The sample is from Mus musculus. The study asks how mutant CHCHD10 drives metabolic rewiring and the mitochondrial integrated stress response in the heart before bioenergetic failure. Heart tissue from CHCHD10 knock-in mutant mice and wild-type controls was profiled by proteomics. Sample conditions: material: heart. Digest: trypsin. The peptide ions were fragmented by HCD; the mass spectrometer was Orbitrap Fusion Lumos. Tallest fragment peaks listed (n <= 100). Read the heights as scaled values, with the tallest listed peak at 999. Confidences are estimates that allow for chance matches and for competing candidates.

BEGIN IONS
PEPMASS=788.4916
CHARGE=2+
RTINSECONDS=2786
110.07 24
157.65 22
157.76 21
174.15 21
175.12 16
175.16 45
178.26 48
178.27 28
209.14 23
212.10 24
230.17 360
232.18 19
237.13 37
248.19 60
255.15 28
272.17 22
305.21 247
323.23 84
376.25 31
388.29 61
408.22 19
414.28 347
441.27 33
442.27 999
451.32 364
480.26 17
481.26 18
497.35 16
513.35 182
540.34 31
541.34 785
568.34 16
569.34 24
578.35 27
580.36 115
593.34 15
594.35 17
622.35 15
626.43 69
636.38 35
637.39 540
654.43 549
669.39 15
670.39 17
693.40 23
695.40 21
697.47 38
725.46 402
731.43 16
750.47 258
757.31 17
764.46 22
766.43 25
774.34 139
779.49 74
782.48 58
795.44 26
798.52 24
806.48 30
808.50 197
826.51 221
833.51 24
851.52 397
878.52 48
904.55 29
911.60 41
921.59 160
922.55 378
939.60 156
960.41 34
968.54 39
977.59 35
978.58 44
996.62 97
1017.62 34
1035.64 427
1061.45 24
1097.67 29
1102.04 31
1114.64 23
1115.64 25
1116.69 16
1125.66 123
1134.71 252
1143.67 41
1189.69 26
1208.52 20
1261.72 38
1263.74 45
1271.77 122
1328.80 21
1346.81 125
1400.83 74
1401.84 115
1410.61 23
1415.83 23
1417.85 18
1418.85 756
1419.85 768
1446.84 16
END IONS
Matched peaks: 110.07 is imm H; 305.21 is cleaved tag; 414.28 is a1; 442.27 is b1; 451.32 is y1; 513.35 is a2; 541.34 is b2; 580.36 is y2; 626.43 is a3; 637.39 is y3; 654.43 is b3; 697.47 is a4; 725.46 is b4; 750.47 is y4; 779.49 is precursor-H2O^2; 798.52 is a5; 808.50 is b5-H2O; 826.51 is b5; 833.51 is y5-H2O; 851.52 is y5; 904.55 is y6-H2O; 911.60 is a6; 921.59 is b6-H2O; 922.55 is y6; 939.60 is b6; 996.62 is b7; 1017.62 is y7-H2O; 1035.64 is y7; 1097.67 is a8; 1116.69 is y8-H2O; 1125.66 is b8; 1134.71 is y8
Interpretation: [TMTpro]-HVLATLGEK[TMTpro] (99%)
Modifications: a TMTpro tag on the N-terminus and a TMTpro tag on K9
Chemical formula: C59[13C]14H124N14[15N]4O19
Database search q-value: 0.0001
Measured neutral mass: 1574.969 Da